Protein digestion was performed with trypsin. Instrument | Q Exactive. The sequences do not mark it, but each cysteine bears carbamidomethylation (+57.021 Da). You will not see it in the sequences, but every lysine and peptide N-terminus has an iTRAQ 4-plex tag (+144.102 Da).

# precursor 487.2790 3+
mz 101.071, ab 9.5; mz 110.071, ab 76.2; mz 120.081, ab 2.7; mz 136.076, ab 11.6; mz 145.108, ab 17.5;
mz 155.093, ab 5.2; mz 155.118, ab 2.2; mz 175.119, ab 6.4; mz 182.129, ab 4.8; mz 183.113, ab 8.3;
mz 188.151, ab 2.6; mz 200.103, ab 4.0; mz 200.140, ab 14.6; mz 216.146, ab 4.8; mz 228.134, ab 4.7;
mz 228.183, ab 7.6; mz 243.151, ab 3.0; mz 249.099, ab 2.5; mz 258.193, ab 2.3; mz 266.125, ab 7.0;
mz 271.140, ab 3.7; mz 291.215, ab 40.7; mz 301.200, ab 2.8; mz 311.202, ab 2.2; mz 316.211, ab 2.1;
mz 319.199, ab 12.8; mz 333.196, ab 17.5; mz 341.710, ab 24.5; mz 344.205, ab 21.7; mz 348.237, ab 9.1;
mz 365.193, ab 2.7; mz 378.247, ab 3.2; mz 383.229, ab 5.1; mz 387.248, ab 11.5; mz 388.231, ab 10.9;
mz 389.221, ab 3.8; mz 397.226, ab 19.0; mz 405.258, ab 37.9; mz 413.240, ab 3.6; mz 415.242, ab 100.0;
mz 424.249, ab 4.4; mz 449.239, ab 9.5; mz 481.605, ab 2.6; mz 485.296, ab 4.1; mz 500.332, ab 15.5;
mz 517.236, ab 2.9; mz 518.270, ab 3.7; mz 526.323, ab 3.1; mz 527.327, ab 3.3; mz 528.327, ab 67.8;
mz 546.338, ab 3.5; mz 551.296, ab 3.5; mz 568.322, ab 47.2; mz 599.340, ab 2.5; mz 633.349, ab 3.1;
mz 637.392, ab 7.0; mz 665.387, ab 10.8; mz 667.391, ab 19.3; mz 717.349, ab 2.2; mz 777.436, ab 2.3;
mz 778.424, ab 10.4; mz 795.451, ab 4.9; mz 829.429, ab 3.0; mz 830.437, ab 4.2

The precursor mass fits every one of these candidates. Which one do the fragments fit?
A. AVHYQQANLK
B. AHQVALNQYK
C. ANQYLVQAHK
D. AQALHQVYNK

Candidate D. Looking at matched b and y ions, we get 2 for A, 2 for B, 2 for C and 12 for D.

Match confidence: 99%
Fragment assignments:
- y1, 291.215
- y2, 405.258
- y3, 568.322
- y4, 667.391
- y5, 795.451
- b1, 216.146
- b2, 344.205
- b3, 415.242
- b4, 528.327
- b5, 665.387
- b5²⁺, 333.196
- b6²⁺, 397.226
- y2-NH3, 388.231
- y3-NH3, 551.296
- y5-NH3, 778.424
- a1, 188.151
- a2, 316.211
- a3, 387.248
- a4, 500.332
- a5, 637.392
- p-NH3³⁺, 481.605
- QA internal, 200.103
- QV-CO internal, 200.140
- QV internal, 228.134
- HQ internal, 266.125
- HQV internal, 365.193
- imm(Q), 101.071
- imm(H), 110.071
- imm(Y), 136.076
- tag ion, 145.108